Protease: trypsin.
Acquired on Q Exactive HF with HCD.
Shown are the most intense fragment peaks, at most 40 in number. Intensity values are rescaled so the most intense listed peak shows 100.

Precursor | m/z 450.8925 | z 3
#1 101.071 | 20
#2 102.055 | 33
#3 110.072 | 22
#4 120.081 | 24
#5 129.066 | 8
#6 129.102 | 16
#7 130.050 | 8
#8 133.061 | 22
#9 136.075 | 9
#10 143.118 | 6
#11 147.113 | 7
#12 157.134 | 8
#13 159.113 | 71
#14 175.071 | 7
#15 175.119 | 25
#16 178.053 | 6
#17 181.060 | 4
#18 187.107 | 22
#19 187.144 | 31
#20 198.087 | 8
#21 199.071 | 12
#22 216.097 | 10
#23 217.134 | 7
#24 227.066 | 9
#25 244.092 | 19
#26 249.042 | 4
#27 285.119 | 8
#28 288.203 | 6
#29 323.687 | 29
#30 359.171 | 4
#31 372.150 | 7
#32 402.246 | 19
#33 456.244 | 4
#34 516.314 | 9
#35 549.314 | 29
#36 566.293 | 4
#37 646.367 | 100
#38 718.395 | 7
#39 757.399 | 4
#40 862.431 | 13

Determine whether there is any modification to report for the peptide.
The answer is no.

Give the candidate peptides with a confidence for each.
SVSSQSEPFNLR (99%)

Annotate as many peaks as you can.
* 101.07 = imm. Q
* 102.06 = imm. E
* 120.08 = imm. F
* 159.11 = a2+
* 175.07 = internal SS
* 175.12 = y1+
* 187.11 = b2+
* 198.09 = internal SQ-H2O
* 216.10 = internal SQ
* 288.20 = y2+
* 323.69 = y5++
* 359.17 = internal PFN
* 402.25 = y3+
* 549.31 = y4+
* 646.37 = y5+
* 757.40 = y6-H2O+

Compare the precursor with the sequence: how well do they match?
Calc. m/z 450.8931, error -1.4 ppm.

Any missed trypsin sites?
No missed cleavages.

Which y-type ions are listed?
y1, y2, y3, y4 and y5.

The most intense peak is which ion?
m/z 646.367 is labelled y5+, which refers to the last 5 residues (PFNLR), charge 1+.